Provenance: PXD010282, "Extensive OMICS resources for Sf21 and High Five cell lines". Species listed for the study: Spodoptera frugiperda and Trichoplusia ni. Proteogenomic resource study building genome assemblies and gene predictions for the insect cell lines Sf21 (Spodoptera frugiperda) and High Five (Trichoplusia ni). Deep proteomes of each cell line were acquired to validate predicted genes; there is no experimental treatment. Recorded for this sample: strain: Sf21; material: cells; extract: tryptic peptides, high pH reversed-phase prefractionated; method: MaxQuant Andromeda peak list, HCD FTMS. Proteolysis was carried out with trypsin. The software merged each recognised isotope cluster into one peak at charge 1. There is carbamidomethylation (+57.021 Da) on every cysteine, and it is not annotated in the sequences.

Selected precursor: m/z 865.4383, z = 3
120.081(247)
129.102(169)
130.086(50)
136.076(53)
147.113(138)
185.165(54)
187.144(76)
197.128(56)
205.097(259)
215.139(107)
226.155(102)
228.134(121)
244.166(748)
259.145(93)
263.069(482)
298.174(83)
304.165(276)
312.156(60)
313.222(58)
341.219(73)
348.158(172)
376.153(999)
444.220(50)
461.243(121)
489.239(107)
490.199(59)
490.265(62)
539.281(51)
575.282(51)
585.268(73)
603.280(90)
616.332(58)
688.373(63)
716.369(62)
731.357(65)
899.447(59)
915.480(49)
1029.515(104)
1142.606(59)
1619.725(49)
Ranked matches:
1. FGVLTTLNSQDEFLNAIDKEDPK (confidence 0.90)
PTMs: none | Formula: C115H180N28O40 | Precursor error: +0.7 ppm | Matched intensity: 41% | Cleavages seen: 9 of 22 | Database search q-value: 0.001 | From protein: Phosducin-like protein (LOC118272629, A0A2H1VBM5) | Position in protein: 150-172 | Precursor neutral mass: 2593.293 Da
Annotated peaks: immonium F = 120.081 | y1-H2O = 129.102 | y1-NH3 = 130.086 | y1 = 147.113 | b2 = 205.097 | y2-H2O = 226.155 | y2 = 244.166 | b3 = 304.165 | y5 = 616.332 | y6 = 731.357 | y8 = 915.480 | y9 = 1029.515 | y10 = 1142.606